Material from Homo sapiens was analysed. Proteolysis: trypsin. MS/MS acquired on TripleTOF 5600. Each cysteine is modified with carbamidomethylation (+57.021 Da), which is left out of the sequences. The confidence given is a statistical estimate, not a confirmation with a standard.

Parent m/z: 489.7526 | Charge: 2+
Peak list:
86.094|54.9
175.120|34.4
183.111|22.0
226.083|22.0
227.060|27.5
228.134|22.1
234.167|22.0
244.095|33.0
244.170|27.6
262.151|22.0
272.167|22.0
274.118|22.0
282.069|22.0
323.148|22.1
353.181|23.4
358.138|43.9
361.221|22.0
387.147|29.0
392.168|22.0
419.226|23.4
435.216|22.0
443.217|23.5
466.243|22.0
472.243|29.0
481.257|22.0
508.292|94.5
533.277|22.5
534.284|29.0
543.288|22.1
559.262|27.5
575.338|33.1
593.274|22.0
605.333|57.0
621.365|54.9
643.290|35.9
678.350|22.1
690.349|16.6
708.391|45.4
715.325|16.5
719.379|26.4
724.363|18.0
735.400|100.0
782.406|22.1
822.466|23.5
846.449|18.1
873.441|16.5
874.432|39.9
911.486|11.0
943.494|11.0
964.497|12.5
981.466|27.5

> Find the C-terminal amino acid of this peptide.
The residue is arginine (R).

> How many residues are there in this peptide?
A total of 8 residues.

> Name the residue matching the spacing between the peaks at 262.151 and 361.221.
The observed gap, 99.070, agrees with the residue mass of valine (V), 99.068.

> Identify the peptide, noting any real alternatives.
DQNIFVSR, probability 99%

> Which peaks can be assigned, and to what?
735.400  y(6)
508.292  y(4)
86.094  imm L/I
621.365  y(5)
358.138  b(3)
175.120  y(1)
244.095  b(2)
226.083  b(2)-H2O
262.151  y(2)
361.221  y(3)
846.449  y(7)-NH3

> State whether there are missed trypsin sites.
Zero missed sites.

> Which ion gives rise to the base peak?
The ion y(6) gives the peak at m/z 735.400; it corresponds to the last 6 residues (NIFVSR), charge 1+.

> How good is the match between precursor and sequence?
Expected m/z 489.7538; deviation -2.4 ppm.